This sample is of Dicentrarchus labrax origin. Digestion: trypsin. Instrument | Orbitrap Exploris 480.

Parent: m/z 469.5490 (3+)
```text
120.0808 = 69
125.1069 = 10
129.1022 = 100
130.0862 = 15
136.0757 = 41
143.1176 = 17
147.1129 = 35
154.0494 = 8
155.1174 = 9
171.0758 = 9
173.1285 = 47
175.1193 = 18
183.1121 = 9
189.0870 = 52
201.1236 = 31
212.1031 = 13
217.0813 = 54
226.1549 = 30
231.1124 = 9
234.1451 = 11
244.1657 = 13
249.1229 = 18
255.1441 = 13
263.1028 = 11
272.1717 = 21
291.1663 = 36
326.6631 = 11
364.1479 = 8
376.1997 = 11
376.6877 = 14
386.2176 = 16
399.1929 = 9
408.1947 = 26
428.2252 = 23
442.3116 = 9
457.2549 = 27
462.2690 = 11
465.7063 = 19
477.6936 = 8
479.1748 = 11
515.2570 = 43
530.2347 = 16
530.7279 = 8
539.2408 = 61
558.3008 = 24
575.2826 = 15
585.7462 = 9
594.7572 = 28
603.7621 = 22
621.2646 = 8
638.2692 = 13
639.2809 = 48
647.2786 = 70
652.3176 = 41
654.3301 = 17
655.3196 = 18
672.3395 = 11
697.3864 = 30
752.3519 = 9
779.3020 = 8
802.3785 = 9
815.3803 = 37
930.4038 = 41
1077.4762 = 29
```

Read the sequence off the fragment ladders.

The neutral mass calculated from the precursor m/z 469.5490 and charge 3+ is 1405.625 Da.

y series, C-terminal residue first, counted from water plus a proton (19.018):
y1 147.1129: +128.0951 = K
y2 234.1451: +87.0322 = S
y3 291.1663: +57.0212 = G
y4 428.2252: +137.0589 = H
y5 515.2570: +87.0318 = S
y6 652.3176: +137.0606 = H
y7 815.3803: +163.0627 = Y
y8 930.4038: +115.0235 = D
y9 1077.4762: +147.0724 = F
Going from the last y ion to the whole peptide (MH+): 329.16 = an unassigned stretch

Putting the steps together: [329.16 Da]FDYHSHGSK. This is not a full sequence.

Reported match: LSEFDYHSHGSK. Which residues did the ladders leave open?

LSE accounts for the 329.16 gap (calc. 329.159).
The whole peptide comes to 1405.626 Da, against 1405.625 measured.

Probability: 99%
Labelled peaks:
120.0808,immonium F
129.1022,y1-H2O
130.0862,y1-NH3
136.0757,immonium Y
147.1129,y1
173.1285,a2
183.1121,b2-H2O
189.0870,int. SE-CO
201.1236,b2
217.0813,int. SE
234.1451,y2
263.1028,int. FD
291.1663,y3
326.6631,y6++
364.1479,int. SEF
399.1929,y7-H2O++
408.1947,y7++
428.2252,y4
465.7063,y8++
479.1748,int. SEFD
515.2570,y5
530.2347,y9-H2O++
530.7279,y9-NH3++
539.2408,y9++
594.7572,y10-H2O++
603.7621,y10++
638.2692,y11-H2O++
647.2786,y11++
652.3176,y6
815.3803,y7
930.4038,y8
1077.4762,y9